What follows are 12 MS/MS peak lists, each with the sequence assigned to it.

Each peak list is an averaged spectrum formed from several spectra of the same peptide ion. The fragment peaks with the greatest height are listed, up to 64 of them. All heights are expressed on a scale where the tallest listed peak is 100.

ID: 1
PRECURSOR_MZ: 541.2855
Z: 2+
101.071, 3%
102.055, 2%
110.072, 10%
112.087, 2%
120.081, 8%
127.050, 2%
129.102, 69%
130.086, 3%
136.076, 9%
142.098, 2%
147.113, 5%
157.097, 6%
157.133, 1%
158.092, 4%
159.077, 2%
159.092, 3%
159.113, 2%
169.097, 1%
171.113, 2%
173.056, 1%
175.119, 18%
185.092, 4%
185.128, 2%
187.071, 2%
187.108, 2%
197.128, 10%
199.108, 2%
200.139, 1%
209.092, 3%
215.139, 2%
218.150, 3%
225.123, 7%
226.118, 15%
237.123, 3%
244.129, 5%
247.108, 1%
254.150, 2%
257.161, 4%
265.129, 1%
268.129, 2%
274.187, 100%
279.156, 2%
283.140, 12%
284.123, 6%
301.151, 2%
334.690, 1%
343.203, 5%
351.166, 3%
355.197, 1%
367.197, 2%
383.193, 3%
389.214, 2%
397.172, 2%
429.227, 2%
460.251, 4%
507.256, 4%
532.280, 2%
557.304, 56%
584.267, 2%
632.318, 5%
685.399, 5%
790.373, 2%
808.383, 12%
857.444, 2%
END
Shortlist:
1) Q[Gln->pyro-Glu]LGDKPADVR (confidence 0.99)
Chemical formula: C46H76N14O16
Bond coverage: 7 of 9
Fragment assignments: 112.087 (imm. R-NH3), 158.092 (y1-NH3), 159.077 (internal AD-CO), 169.097 (internal PA), 171.113 (internal LG), 173.056 (internal GD), 175.119 (y1), 187.071 (internal AD), 197.128 (a2), 225.123 (b2), 244.129 (internal DK), 254.150 (a3), 257.161 (y2-NH3), 274.187 (y2), 279.156 (y5^2), 284.123 (internal PAD), 301.151 (internal GDK), 334.690 (y6-NH3^2), 343.203 (y6^2), 383.193 (internal PADV), 389.214 (y3), 397.172 (b4), 429.227 (y8^2), 460.251 (y4), 507.256 (b5-H2O), 532.280 (precursor-H2O^2), 557.304 (y5), 685.399 (y6), 790.373 (b8-H2O), 808.383 (b8), 857.444 (y8)

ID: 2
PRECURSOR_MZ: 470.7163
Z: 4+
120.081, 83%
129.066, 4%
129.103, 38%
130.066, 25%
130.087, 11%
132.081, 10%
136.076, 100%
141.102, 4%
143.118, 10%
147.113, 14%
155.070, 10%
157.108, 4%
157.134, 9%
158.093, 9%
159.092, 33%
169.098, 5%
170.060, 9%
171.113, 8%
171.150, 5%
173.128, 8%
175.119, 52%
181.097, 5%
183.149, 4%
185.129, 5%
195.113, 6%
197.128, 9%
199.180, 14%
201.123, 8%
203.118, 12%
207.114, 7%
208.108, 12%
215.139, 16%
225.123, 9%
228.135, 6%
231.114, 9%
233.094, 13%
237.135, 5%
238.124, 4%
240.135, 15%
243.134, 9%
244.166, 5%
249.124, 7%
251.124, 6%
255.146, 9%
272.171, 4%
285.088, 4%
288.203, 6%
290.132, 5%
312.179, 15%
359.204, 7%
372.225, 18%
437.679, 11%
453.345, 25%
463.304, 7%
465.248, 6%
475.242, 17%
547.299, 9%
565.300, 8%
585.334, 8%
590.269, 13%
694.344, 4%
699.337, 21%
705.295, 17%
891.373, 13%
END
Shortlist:
1) QPEKVEFMWDDYHR (confidence 0.90)
Chemical formula: C85H118N22O25S
Bond coverage: 6 of 13
Fragment assignments: 120.081 (imm. F), 136.076 (imm. Y), 157.108 (y1-H2O), 158.093 (y1-NH3), 159.092 (imm. W), 175.119 (y1), 208.108 (b2-H2O), 238.124 (y3^2), 312.179 (y2), 437.679 (y6-NH3^2), 465.248 (b4-H2O), 475.242 (y3), 565.300 (b5-NH3), 590.269 (y4), 694.344 (b6-NH3), 705.295 (y5), 891.373 (y6)

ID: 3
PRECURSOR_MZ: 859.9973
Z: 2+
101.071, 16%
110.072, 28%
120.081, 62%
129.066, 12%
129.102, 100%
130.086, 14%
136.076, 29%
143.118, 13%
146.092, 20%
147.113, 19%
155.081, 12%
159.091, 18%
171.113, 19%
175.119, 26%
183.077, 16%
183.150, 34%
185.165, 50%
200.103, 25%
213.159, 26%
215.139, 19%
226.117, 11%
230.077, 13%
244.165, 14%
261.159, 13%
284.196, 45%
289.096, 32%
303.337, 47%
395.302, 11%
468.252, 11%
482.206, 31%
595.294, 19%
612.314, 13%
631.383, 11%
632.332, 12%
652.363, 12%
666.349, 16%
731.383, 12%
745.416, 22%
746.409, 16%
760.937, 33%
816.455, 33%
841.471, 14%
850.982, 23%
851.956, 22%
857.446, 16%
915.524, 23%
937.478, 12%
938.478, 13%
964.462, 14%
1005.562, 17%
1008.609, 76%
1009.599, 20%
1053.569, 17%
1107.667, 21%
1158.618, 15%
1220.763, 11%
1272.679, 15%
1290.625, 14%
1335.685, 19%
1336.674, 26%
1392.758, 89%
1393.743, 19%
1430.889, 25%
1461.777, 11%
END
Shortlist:
1) QC[Carbamidomethyl]PILVPQLEALLPK (confidence 0.90)
Chemical formula: C79H135N19O21S
Bond coverage: 6 of 14
Fragment assignments: 101.071 (a1), 129.102 (y1-H2O), 130.086 (y1-NH3), 147.113 (y1), 244.165 (y2), 289.096 (b2), 468.252 (internal PQLE), 482.206 (b4-NH3), 595.294 (b5-NH3), 612.314 (b5), 652.363 (internal PQLEAL), 1008.609 (y9), 1009.599 (y9 M+1), 1107.667 (y10), 1220.763 (y11), 1430.889 (y13)

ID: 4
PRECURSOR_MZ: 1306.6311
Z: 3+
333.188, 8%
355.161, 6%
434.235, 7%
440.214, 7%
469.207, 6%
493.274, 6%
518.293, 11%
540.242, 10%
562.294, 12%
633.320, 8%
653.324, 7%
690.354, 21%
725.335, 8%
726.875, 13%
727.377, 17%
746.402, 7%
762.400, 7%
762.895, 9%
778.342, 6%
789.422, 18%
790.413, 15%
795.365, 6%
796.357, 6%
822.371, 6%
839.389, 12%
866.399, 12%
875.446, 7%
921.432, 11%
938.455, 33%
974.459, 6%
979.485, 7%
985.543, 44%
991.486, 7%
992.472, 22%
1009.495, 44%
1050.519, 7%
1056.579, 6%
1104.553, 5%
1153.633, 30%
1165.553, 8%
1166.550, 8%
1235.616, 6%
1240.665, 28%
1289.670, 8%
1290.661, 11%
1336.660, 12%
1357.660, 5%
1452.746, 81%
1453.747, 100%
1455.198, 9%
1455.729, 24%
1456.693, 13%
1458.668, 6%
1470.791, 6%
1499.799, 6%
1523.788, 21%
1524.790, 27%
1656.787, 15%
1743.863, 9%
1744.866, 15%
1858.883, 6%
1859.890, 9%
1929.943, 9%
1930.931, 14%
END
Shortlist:
1) PVSTNPENVAPQTPEQN[Deamidated]AIADGYAPDSPAPVVQQTSAR (confidence 0.90)
Chemical formula: C167H261N47O62
Bond coverage: 17 of 37
Fragment assignments: 333.188 (y3), 355.161 (internal PEQ), 434.235 (y4), 440.214 (internal PENV), 493.274 (y9^2), 562.294 (y5), 690.354 (y6), 726.875 (y14^2), 727.377 (y14^2 M+1), 762.400 (y15^2), 762.895 (y15^2 M+1), 789.422 (y7), 790.413 (y7 M+1), 822.371 (b8-NH3), 839.389 (b8), 921.432 (b9-NH3), 938.455 (b9), 985.543 (y9), 991.486 (b10-H2O), 992.472 (b10-NH3), 1009.495 (b10), 1056.579 (y10), 1153.633 (y11), 1240.665 (y12), 1452.746 (y14), 1453.747 (y14 M+1), 1455.198 (y28^2), 1523.788 (y15), 1524.790 (y15 M+1), 1743.863 (y17), 1744.866 (y17 M+1), 1858.883 (y18), 1859.890 (y18 M+1), 1929.943 (y19), 1930.931 (y19 M+1)

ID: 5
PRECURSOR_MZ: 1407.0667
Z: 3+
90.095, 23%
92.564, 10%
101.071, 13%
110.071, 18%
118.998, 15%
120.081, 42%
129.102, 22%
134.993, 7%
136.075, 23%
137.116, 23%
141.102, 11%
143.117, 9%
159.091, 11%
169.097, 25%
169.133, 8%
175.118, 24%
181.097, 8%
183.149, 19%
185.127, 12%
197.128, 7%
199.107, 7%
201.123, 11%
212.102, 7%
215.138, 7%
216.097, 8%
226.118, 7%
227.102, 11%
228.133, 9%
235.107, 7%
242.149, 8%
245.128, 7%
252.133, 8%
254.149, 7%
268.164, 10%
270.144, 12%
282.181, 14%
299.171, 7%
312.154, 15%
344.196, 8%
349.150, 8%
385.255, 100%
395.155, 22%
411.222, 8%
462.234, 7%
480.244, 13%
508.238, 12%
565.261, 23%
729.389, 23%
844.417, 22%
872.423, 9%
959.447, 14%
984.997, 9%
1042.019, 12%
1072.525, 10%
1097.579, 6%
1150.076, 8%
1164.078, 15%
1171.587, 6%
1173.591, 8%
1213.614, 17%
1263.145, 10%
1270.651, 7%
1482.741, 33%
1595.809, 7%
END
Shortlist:
1) Q[Gln->pyro-Glu]GEPLGLGHSILCARPAIGDNPFVVVLPDVVIDDASADPLR (confidence 0.90)
Chemical formula: C188H300N50O58S
Bond coverage: 19 of 40
Fragment assignments: 110.071 (imm. H), 120.081 (imm. F), 141.102 (internal PA-CO), 169.097 (internal PA), 175.118 (y1), 185.127 (internal AI), 199.107 (internal EP-CO), 201.123 (internal SI), 212.102 (internal NP), 227.102 (internal EP), 228.133 (internal GLG), 242.149 (internal AIG), 245.128 (internal PF), 268.164 (internal PLG), 282.181 (internal PAI), 312.154 (internal PDV), 344.196 (internal PFV), 385.255 (y3), 395.155 (b4), 411.222 (internal PDVV), 480.244 (a5), 508.238 (b5), 565.261 (b6), 729.389 (y7), 844.417 (y8), 872.423 (b9), 959.447 (b10), 984.997 (b20^2), 1042.019 (b21^2), 1072.525 (b11), 1164.078 (b23^2), 1171.587 (y11), 1213.614 (b24^2), 1263.145 (b25^2), 1270.651 (y12), 1482.741 (y14), 1595.809 (y15)

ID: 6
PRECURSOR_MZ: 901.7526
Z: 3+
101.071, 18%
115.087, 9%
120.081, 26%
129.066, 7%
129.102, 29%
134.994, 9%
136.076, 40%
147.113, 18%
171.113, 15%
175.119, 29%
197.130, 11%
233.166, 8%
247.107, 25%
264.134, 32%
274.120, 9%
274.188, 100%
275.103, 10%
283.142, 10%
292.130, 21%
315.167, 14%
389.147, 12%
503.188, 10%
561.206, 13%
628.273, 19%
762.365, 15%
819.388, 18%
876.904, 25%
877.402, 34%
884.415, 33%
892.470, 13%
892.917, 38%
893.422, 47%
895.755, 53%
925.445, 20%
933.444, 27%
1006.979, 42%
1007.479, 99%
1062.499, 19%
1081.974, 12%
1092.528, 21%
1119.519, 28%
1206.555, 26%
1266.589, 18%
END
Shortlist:
1) QYNN[Deamidated]GIFIDTAAQFGHYSNTADVR (confidence 0.85)
2) QYN[Deamidated]NGIFIDTAAQFGHYSNTADVR (confidence 0.10)
Positional isomers that this scan does not fully resolve.
Chemical formula: C119H171N33O40
Bond coverage: 11 of 23
Fragment assignments under the best match: 101.071 (a1), 120.081 (imm. F), 136.076 (imm. Y), 171.113 (internal GI), 175.119 (y1), 264.134 (a2), 274.120 (b2-H2O), 274.188 (y2), 275.103 (b2-NH3), 292.130 (b2), 389.147 (b3-NH3), 503.188 (b4-H2O), 819.388 (y15^2), 876.904 (y16^2), 877.402 (y16^2 M+1), 895.755 (precursor-H2O^3), 925.445 (y8), 933.444 (y17^2), 1006.979 (y18^2), 1007.479 (y18^2 M+1), 1062.499 (y9), 1119.519 (y10), 1266.589 (y11)

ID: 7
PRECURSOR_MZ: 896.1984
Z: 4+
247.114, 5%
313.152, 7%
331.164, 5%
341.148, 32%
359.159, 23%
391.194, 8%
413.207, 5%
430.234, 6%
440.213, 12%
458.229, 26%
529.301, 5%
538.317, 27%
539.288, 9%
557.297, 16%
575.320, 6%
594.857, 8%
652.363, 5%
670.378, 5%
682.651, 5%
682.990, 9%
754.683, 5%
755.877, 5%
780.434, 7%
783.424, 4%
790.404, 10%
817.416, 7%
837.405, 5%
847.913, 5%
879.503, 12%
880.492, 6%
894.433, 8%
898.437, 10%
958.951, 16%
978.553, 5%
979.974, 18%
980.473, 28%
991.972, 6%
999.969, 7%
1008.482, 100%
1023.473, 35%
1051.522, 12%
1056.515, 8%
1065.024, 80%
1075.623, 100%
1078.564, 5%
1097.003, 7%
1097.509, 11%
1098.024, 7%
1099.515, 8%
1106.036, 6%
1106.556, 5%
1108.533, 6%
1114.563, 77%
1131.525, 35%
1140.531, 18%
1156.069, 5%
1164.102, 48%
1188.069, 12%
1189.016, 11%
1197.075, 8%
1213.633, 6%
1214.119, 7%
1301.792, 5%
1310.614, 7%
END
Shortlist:
1) QLSN[Deamidated]LDPKDGSVVVLGYTDRIGSDAYNQALSER (confidence 0.99)
Chemical formula: C153H245N43O56
Bond coverage: 16 of 32
Fragment assignments: 359.159 (internal DGSV), 391.194 (y3), 529.301 (a5), 539.288 (b5-H2O), 557.297 (b5), 575.320 (y5), 790.404 (y14^2), 817.416 (y7), 847.913 (y15^2), 898.437 (y16^2), 979.974 (y17^2), 980.473 (y8), 999.969 (y18-NH3^2), 1008.482 (y18^2), 1051.522 (y9), 1056.515 (y19-NH3^2), 1065.024 (y19^2), 1106.036 (y20-NH3^2), 1106.556 (y20-NH3^2 M+1), 1114.563 (y20^2), 1164.102 (y21^2), 1213.633 (y22^2), 1214.119 (y22^2 M+1), 1310.614 (y12)

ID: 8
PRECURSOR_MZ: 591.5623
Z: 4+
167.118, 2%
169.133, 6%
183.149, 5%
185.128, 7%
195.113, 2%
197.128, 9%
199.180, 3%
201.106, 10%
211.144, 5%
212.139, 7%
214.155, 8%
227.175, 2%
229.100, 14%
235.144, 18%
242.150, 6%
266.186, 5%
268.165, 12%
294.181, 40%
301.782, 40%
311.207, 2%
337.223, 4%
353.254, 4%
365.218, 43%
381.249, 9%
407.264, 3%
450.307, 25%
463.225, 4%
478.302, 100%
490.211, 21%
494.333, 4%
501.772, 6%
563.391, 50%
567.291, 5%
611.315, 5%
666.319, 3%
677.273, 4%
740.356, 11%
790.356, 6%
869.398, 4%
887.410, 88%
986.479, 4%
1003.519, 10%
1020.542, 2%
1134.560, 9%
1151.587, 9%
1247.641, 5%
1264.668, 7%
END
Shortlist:
1) QLINTVHVDMLIVPLRDEEE (confidence 0.90)
Chemical formula: C103H171N27O34S
Bond coverage: 8 of 19
Fragment assignments: 214.155 (a2), 242.150 (b2), 337.223 (b3-H2O), 501.772 (b9-H2O^2), 567.291 (b10-H2O^2), 611.315 (internal PLRDE), 677.273 (y5), 740.356 (internal PLRDEE), 790.356 (y6), 869.398 (y7-H2O), 887.410 (y7), 986.479 (y8), 1003.519 (b9-NH3), 1020.542 (b9), 1134.560 (b10-NH3), 1151.587 (b10), 1247.641 (b11-NH3), 1264.668 (b11)

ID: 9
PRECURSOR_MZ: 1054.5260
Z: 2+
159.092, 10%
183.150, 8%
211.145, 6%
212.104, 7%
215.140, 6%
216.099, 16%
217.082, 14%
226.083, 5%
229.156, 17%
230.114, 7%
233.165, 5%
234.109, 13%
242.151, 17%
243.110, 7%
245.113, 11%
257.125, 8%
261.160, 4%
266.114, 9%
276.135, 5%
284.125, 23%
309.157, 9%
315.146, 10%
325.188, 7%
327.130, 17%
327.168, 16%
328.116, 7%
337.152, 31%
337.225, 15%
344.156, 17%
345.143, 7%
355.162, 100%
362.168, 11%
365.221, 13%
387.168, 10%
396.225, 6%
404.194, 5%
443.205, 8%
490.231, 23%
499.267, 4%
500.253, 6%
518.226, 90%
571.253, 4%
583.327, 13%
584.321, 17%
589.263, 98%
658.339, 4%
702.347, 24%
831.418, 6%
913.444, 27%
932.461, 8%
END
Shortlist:
1) Q[Gln->pyro-Glu]ATAYALQTLWQQFLQNT (confidence 0.90)
Chemical formula: C97H142N24O29
Bond coverage: 7 of 17
Fragment assignments: 159.092 (imm. W), 212.104 (internal QT-H2O), 215.140 (internal TL), 216.099 (y2-H2O), 217.082 (y2-NH3), 230.114 (internal QT), 233.165 (internal FL-CO), 234.109 (y2), 242.151 (internal LQ), 243.110 (internal QN), 257.125 (internal QQ), 261.160 (internal FL), 266.114 (b3-H2O), 276.135 (internal QF), 284.125 (b3), 315.146 (internal WQ), 327.168 (a4), 337.152 (b4-H2O), 344.156 (y3-H2O), 345.143 (y3-NH3), 355.162 (b4), 362.168 (y3), 404.194 (internal QQF), 443.205 (internal WQQ), 490.231 (a5), 518.226 (b5), 571.253 (b6-H2O), 589.263 (b6), 702.347 (b7), 913.444 (b9-H2O)

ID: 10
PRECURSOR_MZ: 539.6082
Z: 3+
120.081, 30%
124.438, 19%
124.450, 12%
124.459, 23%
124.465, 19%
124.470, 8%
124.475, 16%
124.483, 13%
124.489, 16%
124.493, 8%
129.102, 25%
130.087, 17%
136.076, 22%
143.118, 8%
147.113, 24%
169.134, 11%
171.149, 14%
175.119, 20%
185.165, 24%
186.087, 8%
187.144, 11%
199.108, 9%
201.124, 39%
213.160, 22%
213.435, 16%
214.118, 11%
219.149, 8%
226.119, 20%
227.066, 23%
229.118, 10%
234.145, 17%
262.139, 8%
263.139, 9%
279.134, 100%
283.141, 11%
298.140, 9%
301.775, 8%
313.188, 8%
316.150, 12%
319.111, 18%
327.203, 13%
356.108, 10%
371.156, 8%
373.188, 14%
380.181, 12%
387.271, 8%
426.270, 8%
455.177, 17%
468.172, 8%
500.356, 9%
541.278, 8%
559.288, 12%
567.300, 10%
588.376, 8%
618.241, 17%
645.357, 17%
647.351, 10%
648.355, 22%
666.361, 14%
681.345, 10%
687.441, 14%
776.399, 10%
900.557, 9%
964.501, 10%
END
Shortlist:
1) PQFVSPGQMGNIVDK (confidence 0.99)
Chemical formula: C71H113N19O22S
Bond coverage: 7 of 14
Fragment assignments: 120.081 (imm. F), 129.102 (y1-H2O), 130.087 (y1-NH3), 147.113 (y1), 226.119 (b2), 262.139 (y2), 373.188 (b3), 541.278 (b5-H2O), 559.288 (b5), 645.357 (y6), 776.399 (y7)

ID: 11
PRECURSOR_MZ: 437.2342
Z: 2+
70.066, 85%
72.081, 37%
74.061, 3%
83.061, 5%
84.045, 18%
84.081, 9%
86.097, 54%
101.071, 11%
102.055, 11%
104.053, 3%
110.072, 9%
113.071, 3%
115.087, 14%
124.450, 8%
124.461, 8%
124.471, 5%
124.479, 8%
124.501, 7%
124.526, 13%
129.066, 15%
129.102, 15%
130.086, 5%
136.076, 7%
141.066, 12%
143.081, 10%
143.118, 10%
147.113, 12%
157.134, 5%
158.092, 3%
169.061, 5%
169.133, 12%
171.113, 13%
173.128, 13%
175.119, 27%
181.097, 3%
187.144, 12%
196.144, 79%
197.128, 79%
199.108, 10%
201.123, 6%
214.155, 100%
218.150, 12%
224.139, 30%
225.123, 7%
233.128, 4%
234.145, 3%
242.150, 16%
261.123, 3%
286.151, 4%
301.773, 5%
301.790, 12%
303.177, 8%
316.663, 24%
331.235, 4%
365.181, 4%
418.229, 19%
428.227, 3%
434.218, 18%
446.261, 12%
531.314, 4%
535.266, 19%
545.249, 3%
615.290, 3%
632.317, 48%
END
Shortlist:
1) QLPTMQR (confidence 0.99)
Chemical formula: C36H64N12O11S
Bond coverage: 5 of 6
Fragment assignments: 70.066 (imm. P), 74.061 (imm. T), 84.045 (imm. Q-NH3), 86.097 (imm. L/I), 101.071 (a1), 104.053 (imm. M), 158.092 (y1-NH3), 171.113 (internal PT-CO), 175.119 (y1), 181.097 (internal PT-H2O), 199.108 (internal PT), 214.155 (a2), 224.139 (b2-H2O), 225.123 (b2-NH3), 242.150 (b2), 286.151 (y2-NH3), 303.177 (y2), 316.663 (y5^2), 428.227 (precursor-H2O^2), 434.218 (y3), 535.266 (y4), 615.290 (y5-NH3), 632.317 (y5)

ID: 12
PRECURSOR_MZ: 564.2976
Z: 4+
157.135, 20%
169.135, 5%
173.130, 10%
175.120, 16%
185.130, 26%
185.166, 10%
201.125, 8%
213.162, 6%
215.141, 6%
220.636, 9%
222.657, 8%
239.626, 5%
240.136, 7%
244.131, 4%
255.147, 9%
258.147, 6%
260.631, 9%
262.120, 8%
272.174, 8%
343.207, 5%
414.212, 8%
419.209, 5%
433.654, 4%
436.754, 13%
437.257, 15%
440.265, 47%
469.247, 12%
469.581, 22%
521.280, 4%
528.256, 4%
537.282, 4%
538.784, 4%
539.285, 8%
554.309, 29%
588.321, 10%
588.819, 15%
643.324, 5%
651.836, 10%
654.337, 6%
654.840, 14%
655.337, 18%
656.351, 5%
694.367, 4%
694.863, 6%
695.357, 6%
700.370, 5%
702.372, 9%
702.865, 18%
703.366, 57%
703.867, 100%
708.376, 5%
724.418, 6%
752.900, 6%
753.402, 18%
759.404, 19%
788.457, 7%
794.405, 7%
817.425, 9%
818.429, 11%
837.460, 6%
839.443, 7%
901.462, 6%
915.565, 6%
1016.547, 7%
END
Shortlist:
1) RAADNKSLGQFNLDGINPAPR (confidence 0.99)
Chemical formula: C96H156N32O31
Bond coverage: 12 of 20
Fragment assignments: 175.120 (y1), 220.636 (y4^2), 240.136 (internal SLG-H2O), 255.147 (y2-NH3), 258.147 (internal SLG), 272.174 (y2), 414.212 (b4), 440.265 (y4), 521.280 (b10^2), 528.256 (b5), 537.282 (y5-NH3), 554.309 (y5), 643.324 (b12-NH3^2), 651.836 (b12^2), 656.351 (b6), 708.376 (b13^2), 724.418 (y7), 794.405 (b15^2), 839.443 (y8)

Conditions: The sample was sourced from Escherichia coli. Dissociation method: HCD.